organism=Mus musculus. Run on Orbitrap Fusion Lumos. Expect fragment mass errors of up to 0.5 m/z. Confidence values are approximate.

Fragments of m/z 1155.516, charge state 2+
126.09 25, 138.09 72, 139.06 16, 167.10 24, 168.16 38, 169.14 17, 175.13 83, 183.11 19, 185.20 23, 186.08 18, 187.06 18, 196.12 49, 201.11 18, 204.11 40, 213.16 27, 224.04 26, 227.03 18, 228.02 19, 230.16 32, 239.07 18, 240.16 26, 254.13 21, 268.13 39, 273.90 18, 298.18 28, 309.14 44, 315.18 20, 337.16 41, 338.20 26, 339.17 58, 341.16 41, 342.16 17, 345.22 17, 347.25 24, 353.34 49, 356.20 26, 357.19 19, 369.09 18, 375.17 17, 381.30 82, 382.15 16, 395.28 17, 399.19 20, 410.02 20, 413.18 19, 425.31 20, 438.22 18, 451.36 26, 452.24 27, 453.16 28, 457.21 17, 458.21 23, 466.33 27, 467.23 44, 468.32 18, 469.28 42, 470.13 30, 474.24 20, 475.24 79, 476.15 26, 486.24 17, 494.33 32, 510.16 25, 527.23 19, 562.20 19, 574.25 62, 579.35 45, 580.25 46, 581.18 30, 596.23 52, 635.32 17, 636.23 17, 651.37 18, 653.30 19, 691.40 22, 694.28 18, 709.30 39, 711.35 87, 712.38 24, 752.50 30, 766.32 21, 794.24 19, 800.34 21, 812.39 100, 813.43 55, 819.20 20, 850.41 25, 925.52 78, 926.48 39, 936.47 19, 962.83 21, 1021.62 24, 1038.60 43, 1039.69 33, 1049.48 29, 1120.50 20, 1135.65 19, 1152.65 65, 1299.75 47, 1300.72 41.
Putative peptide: (+42.01)-AGS(+79.97)PDQEGFFNLLTHVQGDR 99%
PTMs: acetylation on the N-terminus and phosphorylation on S3 | Chemical formula: C97H145N28O36P | Matched intensity: 38% | Cleavages seen: 11 of 19 | Protein: Purkinje cell protein 2 (Pcp2, P12660)
Marked peaks: 175.13 (y1+), 347.25 (y3+), 475.24 (y4+), 574.25 (y5+), 711.35 (y6+), 812.39 (y7+), 925.52 (y8+), 1038.60 (y9+), 1152.65 (y10+), 1299.75 (y11+), 752.50 (y13++), 457.21 (y4-H2O+), 458.21 (y4-NH3+), 1135.65 (y10-NH3+), 240.16 (b3-H3PO4+), 337.16 (b4-H3PO4+), 452.24 (b5-H3PO4+), 580.25 (b6-H3PO4+), 709.30 (b7-H3PO4+), 766.32 (b8-H3PO4+), 1021.62 (y18-H3PO4++ or y9-NH3+), 476.15 (y4+ M+1), 712.38 (y6+ M+1), 813.43 (y7+ M+1), 926.48 (y8+ M+1), 1039.69 (y9+ M+1), 1300.72 (y11+ M+1)